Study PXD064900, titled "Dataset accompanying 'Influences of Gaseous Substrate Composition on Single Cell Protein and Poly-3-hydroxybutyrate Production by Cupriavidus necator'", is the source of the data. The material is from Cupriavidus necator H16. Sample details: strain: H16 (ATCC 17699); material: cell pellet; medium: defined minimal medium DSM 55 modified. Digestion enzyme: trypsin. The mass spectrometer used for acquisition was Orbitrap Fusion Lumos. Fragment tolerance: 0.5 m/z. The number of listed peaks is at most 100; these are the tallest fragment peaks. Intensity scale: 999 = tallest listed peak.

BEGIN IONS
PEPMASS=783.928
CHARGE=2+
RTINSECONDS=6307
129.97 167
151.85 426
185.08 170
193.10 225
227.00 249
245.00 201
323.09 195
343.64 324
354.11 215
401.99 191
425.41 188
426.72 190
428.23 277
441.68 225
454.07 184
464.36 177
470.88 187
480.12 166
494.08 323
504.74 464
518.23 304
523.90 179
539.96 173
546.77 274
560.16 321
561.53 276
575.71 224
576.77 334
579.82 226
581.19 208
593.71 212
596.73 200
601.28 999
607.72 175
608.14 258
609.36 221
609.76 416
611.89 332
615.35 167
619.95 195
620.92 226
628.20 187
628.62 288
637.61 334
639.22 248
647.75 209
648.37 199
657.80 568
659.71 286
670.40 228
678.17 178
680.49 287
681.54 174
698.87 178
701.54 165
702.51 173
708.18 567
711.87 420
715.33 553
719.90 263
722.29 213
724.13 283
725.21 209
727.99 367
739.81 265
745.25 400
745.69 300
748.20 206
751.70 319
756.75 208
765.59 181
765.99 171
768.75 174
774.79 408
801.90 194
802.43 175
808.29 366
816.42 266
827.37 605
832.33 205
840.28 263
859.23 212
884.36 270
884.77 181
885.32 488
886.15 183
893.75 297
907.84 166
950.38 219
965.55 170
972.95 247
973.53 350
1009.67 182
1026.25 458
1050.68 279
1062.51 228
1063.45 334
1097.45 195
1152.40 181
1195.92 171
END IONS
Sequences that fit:
  LLDQAQALIPEAER [0.90]
PTMs: none
Calculated mass: 1565.8413 Da
Cleavages seen: 6 of 13
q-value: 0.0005
Organism: Cupriavidus necator
Precursor neutral mass: 1565.841 Da
Order not shown by the fragments: D3-Q4, Q6-A7, E11-R14
Labelled peaks:
227.00,b2
601.28,y5
722.29,b7-H2O
774.79,precursor-H2O 2+
827.37,y7
1026.25,y9
1063.45,b10
1097.45,y10